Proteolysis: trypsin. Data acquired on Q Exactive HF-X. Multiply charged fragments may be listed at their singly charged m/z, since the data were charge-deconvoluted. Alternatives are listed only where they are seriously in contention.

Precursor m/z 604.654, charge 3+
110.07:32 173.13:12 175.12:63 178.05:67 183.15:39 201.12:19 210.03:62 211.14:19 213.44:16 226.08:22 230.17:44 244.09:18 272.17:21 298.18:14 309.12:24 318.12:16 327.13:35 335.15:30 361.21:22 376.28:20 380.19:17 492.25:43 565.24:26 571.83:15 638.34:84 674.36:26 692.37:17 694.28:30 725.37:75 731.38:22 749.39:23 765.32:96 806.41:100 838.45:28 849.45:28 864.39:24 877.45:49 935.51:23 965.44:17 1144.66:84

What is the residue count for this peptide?
15 residues long.

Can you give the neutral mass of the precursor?
Mass (neutral) 1810.940 Da, computed as (m/z − 1.00728) × 3.

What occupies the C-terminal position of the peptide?
Arginine, symbol R.

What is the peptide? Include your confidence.
(tmt)-MMLSGGAPLSPQTHR
Confidence in the match: 0.99
Other candidates: none close

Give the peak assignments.
imm. H: 110.07
int LS-CO: 173.13
y(1): 175.12
int PL-CO: 183.15
int LS: 201.12
int PL: 211.14
cleaved tag: 230.17
int PLS: 298.18
b(1): 361.21
b(2): 492.25
y(5): 638.34
b(4)-H2O: 674.36
b(4): 692.37
y(6): 725.37
b(5)-H2O: 731.38
b(5): 749.39
b(6): 806.41
y(7): 838.45
a(7): 849.45
b(7): 877.45
y(8): 935.51

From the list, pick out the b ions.
b1, b2, b4, b5, b6 and b7.

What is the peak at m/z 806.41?
Assignment for m/z 806.41: b(6), i.e. the first 6 residues (MMLSGG), charge 1+.

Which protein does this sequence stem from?
Long-chain-fatty-acid--CoA ligase 4 (ACSL4, O60488), residues 438 to 452.

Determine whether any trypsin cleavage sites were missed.
The peptide contains none.